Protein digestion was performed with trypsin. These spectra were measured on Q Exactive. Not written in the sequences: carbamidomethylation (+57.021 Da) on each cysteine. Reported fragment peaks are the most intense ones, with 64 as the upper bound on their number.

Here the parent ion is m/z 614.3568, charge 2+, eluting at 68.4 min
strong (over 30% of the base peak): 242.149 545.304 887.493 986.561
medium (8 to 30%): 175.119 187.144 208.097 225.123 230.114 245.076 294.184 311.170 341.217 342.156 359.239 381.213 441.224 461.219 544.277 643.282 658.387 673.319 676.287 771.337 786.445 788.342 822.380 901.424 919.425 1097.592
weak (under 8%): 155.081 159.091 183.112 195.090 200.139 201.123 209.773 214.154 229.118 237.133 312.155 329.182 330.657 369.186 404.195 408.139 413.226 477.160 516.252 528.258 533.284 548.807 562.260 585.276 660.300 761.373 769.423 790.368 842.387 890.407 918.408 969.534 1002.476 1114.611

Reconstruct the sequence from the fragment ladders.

The precursor sits at m/z 614.3568 with charge 2+, so the neutral mass is 1226.699 Da.

For the y series, read from the C-terminus and start from water plus a proton (19.018):
y1 175.119: +156.101 = R
y3 359.239: +184.120 = a mass that would fit A + L/I
y(n) 545.304: +186.065 = a mass that would fit W, or A + D, or E + G
y(n) 658.387: +113.083 = L/I
y(n) 786.445: +128.058 = Q
y(n) 887.493: +101.048 = T
y(n) 986.561: +99.068 = V
y(n) 1114.611: +128.050 = Q
From: last y ion; to: whole peptide (MH+); difference: 113.10 = L/I

b series, read from the N-terminus, beginning at a proton (1.007):
b2 242.149: +241.142 = a mass that would fit L/I + Q
b3 341.217: +99.068 = V

Sequence with mass gaps: LQVTQL{186.065}{184.120}R. L stands for leucine or isoleucine, which have the same mass.

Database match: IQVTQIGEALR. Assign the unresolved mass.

- GE: calculated 186.064, observed 186.065
- AL: calculated 184.121, observed 184.120
Its calculated mass is 1226.698 Da, and the precursor gives 1226.699.

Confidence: secure, 99%
Marked peaks: y9 = 986.561, b2 = 242.149, y8 = 887.493, y5 = 545.304, y6 = 658.387, b2-NH3 = 225.123, y7 = 786.445, y1 = 175.119, y3 = 359.239, int. TQ = 230.114, y10-NH3 = 1097.592, b3 = 341.217, int. QVT-H2O = 311.170, y7-NH3 = 769.423, int. VT = 201.123, int. QVT = 329.182, int. VT-H2O = 183.112, y9-NH3 = 969.534, y10-H2O++ = 548.807, a2 = 214.154, y10 = 1114.611